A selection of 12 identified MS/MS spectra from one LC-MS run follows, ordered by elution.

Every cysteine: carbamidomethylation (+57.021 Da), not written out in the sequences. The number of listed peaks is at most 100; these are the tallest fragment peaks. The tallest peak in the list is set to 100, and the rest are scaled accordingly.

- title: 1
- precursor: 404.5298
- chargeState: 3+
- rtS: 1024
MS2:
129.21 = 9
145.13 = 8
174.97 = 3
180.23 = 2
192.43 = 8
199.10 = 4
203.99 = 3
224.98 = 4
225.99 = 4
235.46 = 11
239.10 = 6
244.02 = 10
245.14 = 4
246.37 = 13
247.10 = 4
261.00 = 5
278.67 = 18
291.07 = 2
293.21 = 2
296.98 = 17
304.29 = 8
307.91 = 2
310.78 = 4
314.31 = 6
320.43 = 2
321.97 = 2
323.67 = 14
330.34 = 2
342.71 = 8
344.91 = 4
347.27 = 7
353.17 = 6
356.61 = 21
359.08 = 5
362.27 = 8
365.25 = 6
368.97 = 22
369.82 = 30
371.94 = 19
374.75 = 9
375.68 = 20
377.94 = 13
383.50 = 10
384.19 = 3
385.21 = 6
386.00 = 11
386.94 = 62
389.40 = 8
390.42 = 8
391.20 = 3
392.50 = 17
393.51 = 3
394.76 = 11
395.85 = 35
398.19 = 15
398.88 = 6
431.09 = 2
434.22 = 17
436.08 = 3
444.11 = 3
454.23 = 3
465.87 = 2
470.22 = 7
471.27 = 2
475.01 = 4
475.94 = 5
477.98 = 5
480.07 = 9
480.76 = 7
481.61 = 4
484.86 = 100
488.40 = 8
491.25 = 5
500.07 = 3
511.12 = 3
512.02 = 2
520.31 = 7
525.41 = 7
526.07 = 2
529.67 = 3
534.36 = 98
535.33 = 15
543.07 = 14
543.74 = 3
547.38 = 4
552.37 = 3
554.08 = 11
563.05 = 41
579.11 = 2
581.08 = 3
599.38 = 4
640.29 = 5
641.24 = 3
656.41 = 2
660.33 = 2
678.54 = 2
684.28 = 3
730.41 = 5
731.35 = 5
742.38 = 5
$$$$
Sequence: SGVTHMESHAR (very high)
Precursor mass error: +13.4 ppm
Measured neutral mass: 1210.568 Da
Identified fragments: b2 = 145.13 | b3 = 244.02 | y2 = 246.37 | y8+++ = 323.67 | y9+++ or y6-H2O++ = 356.61 | b7++ = 371.94 | y10+++ = 375.68 | y7++ = 434.22 | y4 = 470.22 | y4 M+1 = 471.27 | y8++ = 484.86 | y9++ = 534.36 | y10++ = 563.05 | y5 = 599.38 | y6 = 730.41 | b7 = 742.38

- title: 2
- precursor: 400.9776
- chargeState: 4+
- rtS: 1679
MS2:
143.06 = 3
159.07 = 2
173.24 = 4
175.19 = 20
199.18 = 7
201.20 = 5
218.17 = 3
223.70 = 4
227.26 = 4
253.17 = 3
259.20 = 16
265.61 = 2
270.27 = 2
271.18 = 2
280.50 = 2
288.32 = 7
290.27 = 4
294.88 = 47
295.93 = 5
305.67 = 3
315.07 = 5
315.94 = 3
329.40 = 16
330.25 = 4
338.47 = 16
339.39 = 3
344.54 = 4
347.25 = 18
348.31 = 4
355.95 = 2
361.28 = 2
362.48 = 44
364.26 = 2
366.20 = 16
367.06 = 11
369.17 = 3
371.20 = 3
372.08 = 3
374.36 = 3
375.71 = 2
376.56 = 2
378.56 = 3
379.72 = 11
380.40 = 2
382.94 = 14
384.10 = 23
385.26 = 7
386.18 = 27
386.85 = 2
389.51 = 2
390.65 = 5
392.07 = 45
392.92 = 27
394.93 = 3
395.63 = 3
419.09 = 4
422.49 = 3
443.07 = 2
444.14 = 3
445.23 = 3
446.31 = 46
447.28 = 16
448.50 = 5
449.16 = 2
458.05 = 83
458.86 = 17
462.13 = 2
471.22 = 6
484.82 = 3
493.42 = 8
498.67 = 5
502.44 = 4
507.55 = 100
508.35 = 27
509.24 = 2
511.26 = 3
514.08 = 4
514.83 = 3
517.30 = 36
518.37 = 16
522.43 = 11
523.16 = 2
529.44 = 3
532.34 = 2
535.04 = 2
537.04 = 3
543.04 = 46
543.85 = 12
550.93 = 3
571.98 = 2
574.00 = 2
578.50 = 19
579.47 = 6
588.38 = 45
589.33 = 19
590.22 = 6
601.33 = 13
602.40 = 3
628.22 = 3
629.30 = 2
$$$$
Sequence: GGRVTKEDAVAAVEAK (very high)
Precursor mass error: +14.5 ppm
Measured neutral mass: 1599.881 Da
Identified fragments: y2 = 218.17 | y5++ = 259.20 | b3 = 271.18 | y6++ = 294.88 | y3 = 347.25 | b11+++ = 362.48 | y8++ = 379.72 | b12+++ = 386.18 | y4 = 446.31 | y4 M+1 = 447.28 | b9++ = 458.05 | b5 = 471.22 | b10++ = 507.55 | y5 = 517.30 | y5 M+1 = 518.37 | b11++ = 543.04 | b12++ = 578.50 | y6 = 588.38 | y6 M+1 = 589.33

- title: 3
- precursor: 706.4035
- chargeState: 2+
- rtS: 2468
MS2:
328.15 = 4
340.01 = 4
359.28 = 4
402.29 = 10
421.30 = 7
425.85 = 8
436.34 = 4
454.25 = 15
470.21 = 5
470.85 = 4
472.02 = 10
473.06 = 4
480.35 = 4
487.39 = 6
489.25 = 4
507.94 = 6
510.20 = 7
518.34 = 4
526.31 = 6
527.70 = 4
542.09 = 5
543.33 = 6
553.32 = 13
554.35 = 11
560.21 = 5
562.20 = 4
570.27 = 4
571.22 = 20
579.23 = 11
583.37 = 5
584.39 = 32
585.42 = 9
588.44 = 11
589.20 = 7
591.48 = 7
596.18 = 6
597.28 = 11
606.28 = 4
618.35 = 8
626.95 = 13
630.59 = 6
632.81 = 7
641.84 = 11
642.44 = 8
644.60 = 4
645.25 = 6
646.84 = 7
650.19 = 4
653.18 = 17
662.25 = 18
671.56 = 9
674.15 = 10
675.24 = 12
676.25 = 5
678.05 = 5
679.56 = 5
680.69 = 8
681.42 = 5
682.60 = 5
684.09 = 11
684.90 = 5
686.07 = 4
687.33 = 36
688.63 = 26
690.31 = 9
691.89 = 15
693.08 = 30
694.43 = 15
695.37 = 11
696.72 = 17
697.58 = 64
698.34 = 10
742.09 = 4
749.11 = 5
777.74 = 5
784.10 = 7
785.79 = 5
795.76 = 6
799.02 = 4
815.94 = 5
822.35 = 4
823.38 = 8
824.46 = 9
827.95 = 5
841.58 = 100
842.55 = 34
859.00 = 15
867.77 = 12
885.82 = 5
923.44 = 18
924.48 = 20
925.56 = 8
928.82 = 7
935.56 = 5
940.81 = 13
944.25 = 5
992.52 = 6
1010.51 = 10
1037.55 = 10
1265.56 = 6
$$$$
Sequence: EDLNVPVKDGVVK (very high)
Precursor mass error: +14.6 ppm
Measured neutral mass: 1410.792 Da
Identified fragments: y4 = 402.29 | b4-H2O = 454.25 | b4 = 472.02 | b4 M+1 = 473.06 | a5 = 543.33 | b5-H2O = 553.32 | b5 = 571.22 | y11++ = 584.39 | y12++ = 641.84 | precursor-H2O++ = 697.58 | y8-NH3 = 824.46 | y8 = 841.58 | y8 M+1 = 842.55 | y9 = 940.81 | b9-H2O = 992.52 | b9 = 1010.51 | y10-NH3 = 1037.55

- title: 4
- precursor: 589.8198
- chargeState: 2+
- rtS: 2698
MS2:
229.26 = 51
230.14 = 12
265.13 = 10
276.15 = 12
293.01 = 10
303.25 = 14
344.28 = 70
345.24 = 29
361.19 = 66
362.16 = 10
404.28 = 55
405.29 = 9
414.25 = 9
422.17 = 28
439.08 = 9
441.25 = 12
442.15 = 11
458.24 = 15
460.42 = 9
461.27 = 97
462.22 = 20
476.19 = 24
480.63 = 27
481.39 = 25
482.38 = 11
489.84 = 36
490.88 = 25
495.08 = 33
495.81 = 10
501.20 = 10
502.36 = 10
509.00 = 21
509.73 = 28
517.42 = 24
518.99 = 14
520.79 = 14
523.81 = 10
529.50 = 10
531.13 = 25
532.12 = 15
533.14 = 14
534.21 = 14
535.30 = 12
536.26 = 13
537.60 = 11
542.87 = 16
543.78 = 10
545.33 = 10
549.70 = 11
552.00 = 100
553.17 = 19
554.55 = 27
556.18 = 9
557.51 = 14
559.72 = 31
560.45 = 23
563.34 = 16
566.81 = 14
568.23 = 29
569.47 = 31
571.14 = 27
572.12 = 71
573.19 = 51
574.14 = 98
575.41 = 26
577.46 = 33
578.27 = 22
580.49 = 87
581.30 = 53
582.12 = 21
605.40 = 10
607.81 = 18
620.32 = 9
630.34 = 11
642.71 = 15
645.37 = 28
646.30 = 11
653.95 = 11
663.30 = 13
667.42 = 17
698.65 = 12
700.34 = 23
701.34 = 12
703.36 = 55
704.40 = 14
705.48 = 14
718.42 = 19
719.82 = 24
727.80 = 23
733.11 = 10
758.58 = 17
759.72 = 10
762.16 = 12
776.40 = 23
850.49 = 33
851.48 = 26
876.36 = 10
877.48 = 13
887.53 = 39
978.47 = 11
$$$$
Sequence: LSQFELGQTR (very high)
Precursor mass error: +13.5 ppm
Measured neutral mass: 1177.625 Da
Identified fragments: y2 = 276.15 | y3 = 404.28 | y3 M+1 = 405.29 | b4-H2O = 458.24 | y4 = 461.27 | y4 M+1 = 462.22 | b4 = 476.19 | y8++ = 489.84 | precursor-H2O++ = 580.49 | b5 = 605.40 | b6-H2O = 700.34 | y6 = 703.36 | y6 M+1 = 704.40 | b6 = 718.42 | y7 = 850.49 | y8 = 978.47

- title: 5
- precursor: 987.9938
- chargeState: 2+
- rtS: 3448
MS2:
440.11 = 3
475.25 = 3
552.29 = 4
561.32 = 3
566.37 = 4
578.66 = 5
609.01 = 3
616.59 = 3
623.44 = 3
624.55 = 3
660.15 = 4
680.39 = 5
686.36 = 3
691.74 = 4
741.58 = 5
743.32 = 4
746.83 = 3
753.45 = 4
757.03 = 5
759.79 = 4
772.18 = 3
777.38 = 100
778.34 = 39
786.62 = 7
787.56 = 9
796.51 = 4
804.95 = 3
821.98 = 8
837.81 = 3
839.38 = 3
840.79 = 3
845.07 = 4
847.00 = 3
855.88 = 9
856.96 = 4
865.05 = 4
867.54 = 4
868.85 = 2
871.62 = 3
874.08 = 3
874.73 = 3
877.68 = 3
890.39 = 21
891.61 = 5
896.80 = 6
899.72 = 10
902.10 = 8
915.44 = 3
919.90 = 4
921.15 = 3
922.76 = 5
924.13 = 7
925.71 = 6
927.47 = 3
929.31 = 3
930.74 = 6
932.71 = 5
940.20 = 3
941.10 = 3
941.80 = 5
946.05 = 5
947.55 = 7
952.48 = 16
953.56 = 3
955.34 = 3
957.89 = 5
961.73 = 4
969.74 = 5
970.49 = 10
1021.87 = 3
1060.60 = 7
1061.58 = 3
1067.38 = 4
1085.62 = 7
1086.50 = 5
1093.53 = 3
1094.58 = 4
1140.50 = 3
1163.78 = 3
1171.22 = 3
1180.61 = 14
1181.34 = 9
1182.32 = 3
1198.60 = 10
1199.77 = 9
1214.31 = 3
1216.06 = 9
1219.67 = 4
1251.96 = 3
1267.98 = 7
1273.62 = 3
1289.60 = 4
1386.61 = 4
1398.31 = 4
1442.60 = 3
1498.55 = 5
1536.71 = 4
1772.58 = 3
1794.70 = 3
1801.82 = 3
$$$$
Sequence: LDSSPADAGTGLLPGGYNNR (very high)
Precursor mass error: +14.6 ppm
Measured neutral mass: 1973.973 Da
Identified fragments: y4 = 566.37 | y5 = 623.44 | y6 = 680.39 | b7 = 686.36 | y7 = 777.38 | y7 M+1 = 778.34 | y8 = 890.39 | b10 = 915.44 | y10 = 1060.60 | y10 M+1 = 1061.58 | b12 = 1085.62 | b12 M+1 = 1086.50 | b13-H2O = 1180.61 | b13 = 1198.60 | b13 M+1 = 1199.77 | y13 = 1289.60 | y14-H2O = 1386.61

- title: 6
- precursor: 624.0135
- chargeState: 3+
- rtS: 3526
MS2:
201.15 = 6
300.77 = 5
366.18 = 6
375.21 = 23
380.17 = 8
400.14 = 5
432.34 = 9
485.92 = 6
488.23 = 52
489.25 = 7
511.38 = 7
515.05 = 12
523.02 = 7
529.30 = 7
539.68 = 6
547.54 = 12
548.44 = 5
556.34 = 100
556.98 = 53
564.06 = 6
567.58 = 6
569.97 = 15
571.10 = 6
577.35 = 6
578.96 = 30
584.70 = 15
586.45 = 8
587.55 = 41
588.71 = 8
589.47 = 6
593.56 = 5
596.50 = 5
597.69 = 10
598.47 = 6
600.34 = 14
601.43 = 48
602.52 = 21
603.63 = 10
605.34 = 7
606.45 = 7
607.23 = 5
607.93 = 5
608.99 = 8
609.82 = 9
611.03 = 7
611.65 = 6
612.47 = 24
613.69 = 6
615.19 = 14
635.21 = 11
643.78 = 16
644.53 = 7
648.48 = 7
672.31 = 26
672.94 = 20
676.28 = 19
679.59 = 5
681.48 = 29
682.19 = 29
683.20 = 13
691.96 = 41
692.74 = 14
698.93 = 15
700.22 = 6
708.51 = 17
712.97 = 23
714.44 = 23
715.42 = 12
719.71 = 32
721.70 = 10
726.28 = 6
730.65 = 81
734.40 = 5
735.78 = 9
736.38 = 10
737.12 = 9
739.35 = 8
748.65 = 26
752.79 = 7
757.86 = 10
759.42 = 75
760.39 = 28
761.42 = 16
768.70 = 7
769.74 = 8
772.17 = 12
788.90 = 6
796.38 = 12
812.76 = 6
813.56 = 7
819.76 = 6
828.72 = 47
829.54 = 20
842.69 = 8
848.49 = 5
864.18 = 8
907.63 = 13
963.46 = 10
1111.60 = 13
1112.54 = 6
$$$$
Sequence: FRQPVMPGDQLILEAR (very high)
Precursor mass error: +13.7 ppm
Measured neutral mass: 1869.019 Da
Identified fragments: y3 = 375.21 | b6++ = 380.17 | b3 = 432.34 | y4 = 488.23 | y4 M+1 = 489.25 | b4-H2O = 511.38 | b9++ = 515.05 | b4 = 529.30 | y10++ = 556.34 | b10-H2O++ = 569.97 | b10++ = 578.96 | a5 = 600.34 | y5 = 601.43 | y5 M+1 = 602.52 | b11++ = 635.21 | b12++ = 691.96 | y6 = 714.44 | y6 M+1 = 715.42 | y13++ = 719.71 | b13++ = 748.65 | b6 = 759.42 | b6 M+1 = 760.39 | b15++ = 848.49 | y10 = 1111.60 | y10 M+1 = 1112.54

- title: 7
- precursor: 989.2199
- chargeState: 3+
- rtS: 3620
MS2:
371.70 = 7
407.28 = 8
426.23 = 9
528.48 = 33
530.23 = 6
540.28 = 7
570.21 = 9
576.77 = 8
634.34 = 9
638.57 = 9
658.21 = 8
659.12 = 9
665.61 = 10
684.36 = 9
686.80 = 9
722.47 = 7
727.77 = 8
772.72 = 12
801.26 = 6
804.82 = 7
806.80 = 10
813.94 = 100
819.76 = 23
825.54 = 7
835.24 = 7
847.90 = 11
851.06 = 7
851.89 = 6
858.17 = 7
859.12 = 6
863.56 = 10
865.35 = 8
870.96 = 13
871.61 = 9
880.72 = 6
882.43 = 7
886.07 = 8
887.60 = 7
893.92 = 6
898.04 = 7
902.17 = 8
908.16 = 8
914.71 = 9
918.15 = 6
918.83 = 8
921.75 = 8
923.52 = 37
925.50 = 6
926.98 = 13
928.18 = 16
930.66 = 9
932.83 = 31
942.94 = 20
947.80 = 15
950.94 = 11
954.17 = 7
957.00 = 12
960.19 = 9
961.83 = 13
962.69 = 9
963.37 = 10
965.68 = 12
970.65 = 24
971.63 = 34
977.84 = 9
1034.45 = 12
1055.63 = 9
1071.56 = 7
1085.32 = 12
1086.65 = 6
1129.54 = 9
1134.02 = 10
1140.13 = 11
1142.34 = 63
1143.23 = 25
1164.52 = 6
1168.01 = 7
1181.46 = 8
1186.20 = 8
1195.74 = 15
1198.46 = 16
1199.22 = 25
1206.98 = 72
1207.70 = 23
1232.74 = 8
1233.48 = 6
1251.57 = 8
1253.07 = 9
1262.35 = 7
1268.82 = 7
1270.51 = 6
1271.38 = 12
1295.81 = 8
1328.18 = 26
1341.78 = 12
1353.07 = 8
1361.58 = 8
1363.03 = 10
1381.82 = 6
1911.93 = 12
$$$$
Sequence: VVLNKENTTIIDGAGAQADIEARVAQIR (high)
Precursor mass error: +13.0 ppm
Measured neutral mass: 2964.638 Da
Identified fragments: y6++ = 371.70 | y7++ = 407.28 | b4 = 426.23 | y9++ = 528.48 | y17++ = 870.96 | y26+++ = 923.52 | a9 = 971.63 | y20++ = 1034.45 | y9 = 1055.63 | y21++ = 1085.32 | y22++ = 1142.34 | y23++ = 1206.98 | b11-H2O = 1207.70 | y25++ = 1328.18

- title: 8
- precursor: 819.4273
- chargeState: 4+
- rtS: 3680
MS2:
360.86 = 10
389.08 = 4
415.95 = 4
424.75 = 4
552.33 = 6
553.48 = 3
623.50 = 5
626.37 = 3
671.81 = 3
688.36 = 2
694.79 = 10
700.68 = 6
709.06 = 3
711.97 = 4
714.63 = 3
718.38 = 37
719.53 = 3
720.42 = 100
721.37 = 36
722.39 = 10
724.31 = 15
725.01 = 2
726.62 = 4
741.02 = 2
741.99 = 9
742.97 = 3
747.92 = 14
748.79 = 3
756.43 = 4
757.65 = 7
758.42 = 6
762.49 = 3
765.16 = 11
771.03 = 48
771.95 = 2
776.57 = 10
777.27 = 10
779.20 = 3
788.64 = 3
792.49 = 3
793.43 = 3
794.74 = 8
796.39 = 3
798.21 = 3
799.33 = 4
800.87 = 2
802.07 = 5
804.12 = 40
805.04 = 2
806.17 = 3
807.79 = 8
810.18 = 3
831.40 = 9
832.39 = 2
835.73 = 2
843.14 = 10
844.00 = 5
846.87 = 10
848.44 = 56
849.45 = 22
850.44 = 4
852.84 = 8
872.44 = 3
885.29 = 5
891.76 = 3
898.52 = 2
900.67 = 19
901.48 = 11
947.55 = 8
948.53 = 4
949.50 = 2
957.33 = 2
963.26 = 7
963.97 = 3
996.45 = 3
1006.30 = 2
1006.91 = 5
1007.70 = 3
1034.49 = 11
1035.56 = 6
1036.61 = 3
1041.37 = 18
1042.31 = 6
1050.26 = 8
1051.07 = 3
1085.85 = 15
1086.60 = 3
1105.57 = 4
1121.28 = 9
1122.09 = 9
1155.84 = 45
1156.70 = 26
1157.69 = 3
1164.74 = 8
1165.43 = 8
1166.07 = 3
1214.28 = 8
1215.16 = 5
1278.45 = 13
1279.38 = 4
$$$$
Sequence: TEETLANLKKVESAVADPDSAASVQPAYVDR (very high)
Precursor mass error: +13.3 ppm
Measured neutral mass: 3273.680 Da
Identified fragments: y6++ = 360.86 | y4 = 552.33 | y6 = 720.42 | y6 M+1 = 721.37 | b21+++ = 724.31 | b22+++ = 747.92 | y16++ or y7-NH3 = 831.40 | b16++ = 843.14 | y7 = 848.44 | y7 M+1 = 849.45 | b8 = 872.44 | b17++ = 900.67 | y8 = 947.55 | y8 M+1 = 948.53 | y9 = 1034.49 | y9 M+1 = 1035.56 | b21++ = 1085.85 | y10 = 1105.57 | b22++ = 1121.28 | b23-H2O++ = 1155.84 | b23++ = 1164.74 | b24++ = 1214.28 | b25++ = 1278.45

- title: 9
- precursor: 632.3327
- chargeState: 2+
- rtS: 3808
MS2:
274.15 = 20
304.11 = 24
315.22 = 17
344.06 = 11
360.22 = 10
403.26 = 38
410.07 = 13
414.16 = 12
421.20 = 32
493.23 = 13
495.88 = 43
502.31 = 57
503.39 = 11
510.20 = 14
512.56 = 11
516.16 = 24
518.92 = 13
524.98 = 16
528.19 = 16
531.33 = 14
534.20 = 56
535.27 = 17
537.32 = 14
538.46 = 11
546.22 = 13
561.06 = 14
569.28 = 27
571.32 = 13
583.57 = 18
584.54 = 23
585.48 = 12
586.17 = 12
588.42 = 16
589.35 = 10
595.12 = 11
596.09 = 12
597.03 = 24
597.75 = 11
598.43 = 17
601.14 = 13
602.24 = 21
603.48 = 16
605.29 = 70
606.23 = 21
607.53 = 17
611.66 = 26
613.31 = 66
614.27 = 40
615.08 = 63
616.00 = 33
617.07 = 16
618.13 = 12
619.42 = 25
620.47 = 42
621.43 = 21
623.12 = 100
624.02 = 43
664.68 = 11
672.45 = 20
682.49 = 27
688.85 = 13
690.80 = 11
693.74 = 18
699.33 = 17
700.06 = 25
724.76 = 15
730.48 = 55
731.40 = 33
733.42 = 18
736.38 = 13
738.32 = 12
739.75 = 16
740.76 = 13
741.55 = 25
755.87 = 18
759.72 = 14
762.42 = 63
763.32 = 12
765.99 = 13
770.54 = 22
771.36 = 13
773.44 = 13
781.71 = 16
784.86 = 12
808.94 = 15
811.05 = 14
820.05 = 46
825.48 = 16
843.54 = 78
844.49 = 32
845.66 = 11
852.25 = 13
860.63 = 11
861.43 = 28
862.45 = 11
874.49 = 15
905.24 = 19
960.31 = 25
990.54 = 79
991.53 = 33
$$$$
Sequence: SWM(+15.99)LVEVVER (very high)
Precursor mass error: +14.2 ppm
Measured neutral mass: 1262.651 Da
Identified fragments: b2 = 274.15 | y2 = 304.11 | y3 = 403.26 | b3 = 421.20 | y8++ = 495.88 | y4 = 502.31 | y4 M+1 = 503.39 | b4 = 534.20 | b4 M+1 = 535.27 | precursor-H2O++ = 623.12 | y6 = 730.48 | y6 M+1 = 731.40 | b6 = 762.42 | b6 M+1 = 763.32 | y7-H2O = 825.48 | y7 = 843.54 | y7 M+1 = 844.49 | b7 = 861.43 | b7 M+1 = 862.45 | y8 = 990.54 | y8 M+1 = 991.53

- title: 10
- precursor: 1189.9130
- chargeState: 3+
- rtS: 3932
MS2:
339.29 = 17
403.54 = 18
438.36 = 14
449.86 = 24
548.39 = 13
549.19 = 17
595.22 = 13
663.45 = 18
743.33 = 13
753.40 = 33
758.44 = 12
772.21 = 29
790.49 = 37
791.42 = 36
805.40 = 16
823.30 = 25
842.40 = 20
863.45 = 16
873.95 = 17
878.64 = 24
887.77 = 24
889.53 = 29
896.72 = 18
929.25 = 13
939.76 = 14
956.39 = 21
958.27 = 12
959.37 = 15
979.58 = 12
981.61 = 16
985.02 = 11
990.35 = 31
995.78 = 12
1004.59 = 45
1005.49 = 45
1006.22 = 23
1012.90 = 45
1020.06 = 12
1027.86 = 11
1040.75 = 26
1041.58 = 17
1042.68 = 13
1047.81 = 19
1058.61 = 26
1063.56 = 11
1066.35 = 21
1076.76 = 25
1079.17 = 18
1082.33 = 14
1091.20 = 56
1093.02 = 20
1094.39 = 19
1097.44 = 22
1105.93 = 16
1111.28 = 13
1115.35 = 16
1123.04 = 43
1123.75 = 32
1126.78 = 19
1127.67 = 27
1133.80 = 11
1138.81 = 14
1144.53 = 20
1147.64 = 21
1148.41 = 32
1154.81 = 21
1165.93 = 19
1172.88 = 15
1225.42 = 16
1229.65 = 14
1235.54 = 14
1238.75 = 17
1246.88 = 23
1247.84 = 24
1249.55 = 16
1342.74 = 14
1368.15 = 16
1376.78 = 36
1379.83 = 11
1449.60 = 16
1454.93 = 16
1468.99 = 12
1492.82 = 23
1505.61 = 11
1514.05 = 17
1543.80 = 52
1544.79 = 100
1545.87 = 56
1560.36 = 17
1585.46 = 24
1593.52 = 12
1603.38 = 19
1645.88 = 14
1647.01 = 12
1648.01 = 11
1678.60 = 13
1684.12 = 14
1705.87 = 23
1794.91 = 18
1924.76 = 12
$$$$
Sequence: LRDDSPEVQSAQSSYEMTPAEVEEVQLVSSTR (high)
Precursor mass error: +13.7 ppm
Measured neutral mass: 3566.717 Da
Identified fragments: y5 = 549.19 | y7 = 790.49 | y8 = 889.53 | b18++ = 1012.90 | b20++ = 1097.44 | b10 = 1127.67 | y10 = 1147.64 | y11-NH3 = 1229.65 | y11 = 1246.88 | y14 = 1543.80 | b29++ = 1603.38

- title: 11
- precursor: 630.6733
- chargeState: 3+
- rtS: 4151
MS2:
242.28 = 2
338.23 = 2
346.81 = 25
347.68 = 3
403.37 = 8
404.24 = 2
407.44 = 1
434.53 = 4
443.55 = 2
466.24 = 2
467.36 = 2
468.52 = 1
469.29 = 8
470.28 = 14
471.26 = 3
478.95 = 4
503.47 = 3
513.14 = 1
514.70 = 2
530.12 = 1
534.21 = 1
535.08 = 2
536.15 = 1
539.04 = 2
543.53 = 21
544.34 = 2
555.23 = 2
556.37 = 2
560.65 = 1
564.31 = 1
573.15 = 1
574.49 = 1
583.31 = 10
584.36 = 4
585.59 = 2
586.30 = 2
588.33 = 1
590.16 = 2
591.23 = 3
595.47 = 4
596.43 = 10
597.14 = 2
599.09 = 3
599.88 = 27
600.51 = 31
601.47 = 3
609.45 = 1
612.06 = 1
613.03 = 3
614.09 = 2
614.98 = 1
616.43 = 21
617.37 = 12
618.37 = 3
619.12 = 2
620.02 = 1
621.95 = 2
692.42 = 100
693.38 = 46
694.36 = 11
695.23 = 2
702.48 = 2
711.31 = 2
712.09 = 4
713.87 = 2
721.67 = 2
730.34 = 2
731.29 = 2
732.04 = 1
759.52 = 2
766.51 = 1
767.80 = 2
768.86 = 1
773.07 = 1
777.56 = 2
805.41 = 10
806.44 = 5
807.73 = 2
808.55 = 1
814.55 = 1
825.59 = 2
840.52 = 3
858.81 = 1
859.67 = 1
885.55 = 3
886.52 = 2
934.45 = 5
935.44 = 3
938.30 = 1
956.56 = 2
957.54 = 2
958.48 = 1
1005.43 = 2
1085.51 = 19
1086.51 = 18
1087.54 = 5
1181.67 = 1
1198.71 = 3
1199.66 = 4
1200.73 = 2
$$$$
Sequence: LQNLFPTAAEIPEQYR (very high)
Precursor mass error: +15.7 ppm
Measured neutral mass: 1888.998 Da
Identified fragments: y5++ = 346.81 | y3 = 466.24 | b4 = 469.29 | b9++ = 478.95 | y8++ = 503.47 | y9++ = 539.04 | b10++ = 543.53 | y4 = 595.47 | b11++ = 599.88 | b5 = 616.43 | y5 = 692.42 | y5 M+1 = 693.38 | y6 = 805.41 | y6 M+1 = 806.44 | b8 = 885.55 | b8 M+1 = 886.52 | y7 = 934.45 | y7 M+1 = 935.44 | b9 = 956.56 | y8 = 1005.43 | b10 = 1085.51 | b11 = 1198.71

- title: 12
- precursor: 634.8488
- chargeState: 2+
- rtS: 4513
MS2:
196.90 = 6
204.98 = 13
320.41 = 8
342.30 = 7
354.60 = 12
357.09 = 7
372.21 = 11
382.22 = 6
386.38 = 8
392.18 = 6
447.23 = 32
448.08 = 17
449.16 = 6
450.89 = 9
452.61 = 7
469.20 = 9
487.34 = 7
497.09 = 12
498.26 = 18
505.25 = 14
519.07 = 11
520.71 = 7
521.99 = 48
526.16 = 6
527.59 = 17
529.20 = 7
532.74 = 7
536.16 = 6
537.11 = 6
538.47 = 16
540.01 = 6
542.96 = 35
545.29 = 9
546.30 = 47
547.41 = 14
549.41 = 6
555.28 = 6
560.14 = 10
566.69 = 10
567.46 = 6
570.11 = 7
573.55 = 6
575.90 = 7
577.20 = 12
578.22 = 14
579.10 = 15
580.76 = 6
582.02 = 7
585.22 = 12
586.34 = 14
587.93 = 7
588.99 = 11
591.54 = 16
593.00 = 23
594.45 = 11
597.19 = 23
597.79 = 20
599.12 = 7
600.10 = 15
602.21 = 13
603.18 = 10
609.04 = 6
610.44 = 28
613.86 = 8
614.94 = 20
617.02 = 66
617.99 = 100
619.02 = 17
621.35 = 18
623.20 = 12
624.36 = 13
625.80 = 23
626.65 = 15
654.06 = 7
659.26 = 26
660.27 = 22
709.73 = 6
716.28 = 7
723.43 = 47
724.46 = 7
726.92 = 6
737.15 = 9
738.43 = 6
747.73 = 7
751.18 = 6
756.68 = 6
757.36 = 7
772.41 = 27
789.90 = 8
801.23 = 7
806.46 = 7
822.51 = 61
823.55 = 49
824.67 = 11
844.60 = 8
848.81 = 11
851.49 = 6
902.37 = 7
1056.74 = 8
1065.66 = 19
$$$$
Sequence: VNPGELLVEIEG (high)
Precursor mass error: +13.4 ppm
Measured neutral mass: 1267.683 Da
Identified fragments: y2 = 204.98 | y4 = 447.23 | a5 = 469.20 | y5 = 546.30 | y5 M+1 = 547.41 | b6 = 610.44 | precursor-H2O++ = 625.80 | y6 = 659.26 | b7 = 723.43 | b7 M+1 = 724.46 | y7 = 772.41 | b8 = 822.51

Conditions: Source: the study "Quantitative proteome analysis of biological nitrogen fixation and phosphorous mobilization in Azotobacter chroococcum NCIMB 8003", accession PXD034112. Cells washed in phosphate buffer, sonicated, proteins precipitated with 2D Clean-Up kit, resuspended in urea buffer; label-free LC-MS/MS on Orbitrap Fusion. Experimental condition: organism: Azotobacter chroococcum; strain: NCIMB 8003; material: cells. Peptides were produced with trypsin as the protease. Instrument: Orbitrap Fusion, CID. The fragment scans are low resolution (about ±0.5 m/z).